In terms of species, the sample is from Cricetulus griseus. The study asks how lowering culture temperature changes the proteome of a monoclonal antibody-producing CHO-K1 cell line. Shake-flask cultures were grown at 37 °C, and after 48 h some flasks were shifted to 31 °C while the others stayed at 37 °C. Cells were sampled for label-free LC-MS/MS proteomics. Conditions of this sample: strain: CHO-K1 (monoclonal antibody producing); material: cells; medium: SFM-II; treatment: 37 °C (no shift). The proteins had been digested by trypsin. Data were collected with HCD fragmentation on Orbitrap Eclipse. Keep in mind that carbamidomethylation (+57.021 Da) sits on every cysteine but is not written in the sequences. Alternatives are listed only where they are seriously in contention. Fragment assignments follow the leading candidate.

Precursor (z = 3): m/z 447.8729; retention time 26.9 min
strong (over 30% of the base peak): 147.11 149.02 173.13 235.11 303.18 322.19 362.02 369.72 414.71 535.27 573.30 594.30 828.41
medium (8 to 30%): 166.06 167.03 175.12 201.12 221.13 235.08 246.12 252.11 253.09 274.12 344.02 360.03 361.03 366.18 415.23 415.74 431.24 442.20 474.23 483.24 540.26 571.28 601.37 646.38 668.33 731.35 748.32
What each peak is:
- 175.12: y1+ +R
- 303.18: y3+ +AG
- 431.24: y4+ +Q
- 594.30: y5+ +Y
- 731.35: y6+ +H
- 366.18: y6++
- 828.41: y7+ +P
- 414.71: y7++
- 483.24: y8++ +H
- 540.26: y9++ +N
- 748.32: b6+
- 235.11: a2+
- 442.20: parent-NH3+++
Best hit: DFNHPHYQAGR
Confidence: confident, 99%
Could also be: none
Chemical formula: C59H80N20O17; Calculated monoisotopic mass: 1340.6010 Da; Mass error: -3.1 ppm; Taxon: Cricetulus griseus; Termini: one end was not made by the enzyme; Residues the ladder does not order: D1-F2, A9-G10